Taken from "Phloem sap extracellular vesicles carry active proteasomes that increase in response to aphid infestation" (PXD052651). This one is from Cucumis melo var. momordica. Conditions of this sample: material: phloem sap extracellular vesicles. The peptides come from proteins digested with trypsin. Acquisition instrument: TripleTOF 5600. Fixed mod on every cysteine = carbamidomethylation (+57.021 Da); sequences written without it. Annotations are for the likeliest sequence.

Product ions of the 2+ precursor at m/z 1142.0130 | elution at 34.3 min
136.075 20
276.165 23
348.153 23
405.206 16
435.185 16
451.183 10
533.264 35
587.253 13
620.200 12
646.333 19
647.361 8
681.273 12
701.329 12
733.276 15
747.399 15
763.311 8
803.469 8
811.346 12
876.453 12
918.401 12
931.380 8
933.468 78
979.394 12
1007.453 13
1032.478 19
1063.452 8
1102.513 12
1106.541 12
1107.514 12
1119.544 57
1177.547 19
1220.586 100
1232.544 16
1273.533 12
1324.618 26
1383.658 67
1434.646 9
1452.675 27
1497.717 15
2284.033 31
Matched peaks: 276.165 (y2 +TR) | 405.206 (y3 +E) | 533.264 (y4 +Q) | 747.399 (y6 +TI) | 876.453 (y7 +E) | 933.468 (y8 +G) | 1119.544 (y9 +W) | 1220.586 (y10 +T) | 1383.658 (y11 +Y) | 1497.717 (y12 +N) | 1063.452 (b9) | 1102.513 (y9-NH3) | 348.153 (b3-H2O) | 435.185 (b4-H2O) | 136.075 (immonium Y)
Plausible peptides:
1. TTYSFEGNYTWGETIQETR [near certain]
Formula: C101H143N25O36; Precursor error: -0.6 ppm; Intensity explained: 58%; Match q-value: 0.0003; From protein: Agglutinin domain-containing protein (E5676_scaffold266G001170, A0A5A7TF97); Position in protein: 374-392; Organism: Cucumis melo
Probably co-isolated: GCEDTGLVQFAVTEYSNHEK, 2+, precursor 1142.51. Ions: 620.200 (b6) | 1177.547 (y10) | 1324.618 (y11) | 1452.675 (y12)